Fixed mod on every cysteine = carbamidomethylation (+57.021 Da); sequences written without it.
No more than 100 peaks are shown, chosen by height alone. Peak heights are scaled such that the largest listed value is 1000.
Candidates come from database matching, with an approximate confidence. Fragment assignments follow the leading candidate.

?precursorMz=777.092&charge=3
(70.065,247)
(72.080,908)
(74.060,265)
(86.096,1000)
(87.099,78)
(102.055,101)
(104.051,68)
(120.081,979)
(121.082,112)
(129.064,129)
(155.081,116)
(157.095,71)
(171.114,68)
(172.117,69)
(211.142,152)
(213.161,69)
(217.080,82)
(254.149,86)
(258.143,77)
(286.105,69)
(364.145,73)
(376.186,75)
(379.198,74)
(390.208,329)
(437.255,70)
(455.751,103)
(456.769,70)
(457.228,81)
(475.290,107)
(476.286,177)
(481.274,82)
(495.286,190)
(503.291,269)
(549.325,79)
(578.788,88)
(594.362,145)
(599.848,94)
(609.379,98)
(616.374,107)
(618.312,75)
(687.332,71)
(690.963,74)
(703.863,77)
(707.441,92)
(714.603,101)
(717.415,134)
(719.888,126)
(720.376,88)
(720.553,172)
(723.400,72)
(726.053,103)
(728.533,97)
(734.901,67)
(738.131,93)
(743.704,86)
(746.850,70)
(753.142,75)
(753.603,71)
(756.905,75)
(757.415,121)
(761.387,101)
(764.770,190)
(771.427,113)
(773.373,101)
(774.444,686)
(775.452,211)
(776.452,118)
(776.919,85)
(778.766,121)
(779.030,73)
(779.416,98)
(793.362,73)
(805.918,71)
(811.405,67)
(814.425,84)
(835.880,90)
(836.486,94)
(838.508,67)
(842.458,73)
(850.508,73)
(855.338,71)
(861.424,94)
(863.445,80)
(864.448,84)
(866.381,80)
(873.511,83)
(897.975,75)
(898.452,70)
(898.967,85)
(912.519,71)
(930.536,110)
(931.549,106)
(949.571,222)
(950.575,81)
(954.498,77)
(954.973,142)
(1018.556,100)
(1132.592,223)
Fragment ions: 390.208 [y(3)] | 503.291 [y(4)] | 616.374 [y(5)] | 717.415 [y(6)] | 774.444 [y(7)] | 873.511 [y(8)] | 437.255 [y(8)^2+] | 930.536 [y(9)] | 1132.592 [y(11)] | 481.274 [b(5)] | 594.362 [b(6)] | 707.441 [b(7)] | 836.486 [b(8)] | 949.571 [b(9)] | 757.415 [y(7)-NH3] | 912.519 [y(9)-H2O] | 456.769 [y(9)-H2O^2+] | 157.095 [internal-GV] | 171.114 [internal-AV] | 213.161 [internal-VL] | 217.080 [internal-TD] | 258.143 [internal-VGT] | 495.286 [internal-PNAVL] | 70.065 [immonium P] | 72.080 [immonium V] | 74.060 [immonium T] | 86.096 [immonium L/I] | 102.055 [immonium E] | 120.081 [immonium F] | 87.099 [immonium L/I isotope] | 775.452 [y(7) isotope] | 776.452 [y(7) 2nd isotope] | 950.575 [b(9) isotope]
Potential peptides:
* VPNAVLLEIFTDSGVGTLITNR, 99%
Modifications: none; Chemical formula: C104H173N27O33; Monoisotopic mass: 2328.2689 Da; Intensity explained: 55%; Cleavages seen: 13 of 21; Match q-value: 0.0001; From protein: Acetylglutamate kinase (argB, A0ABR6V5Z2); Location: 277-298

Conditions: The sample material stems from Pseudomonas taiwanensis. The study tests whether the three respiratory-chain NADH dehydrogenases of the obligate aerobe Pseudomonas taiwanensis are essential, and how knocking out their genes affects physiology and metabolism. Proteomes of wild type and knockout strains were sampled at early, mid and late exponential growth. The sample: strain: VLB120; material: cells. Proteins were proteolysed with trypsin. What were the spectra measured on? 6550 iFunnel Q-TOF LC/MS.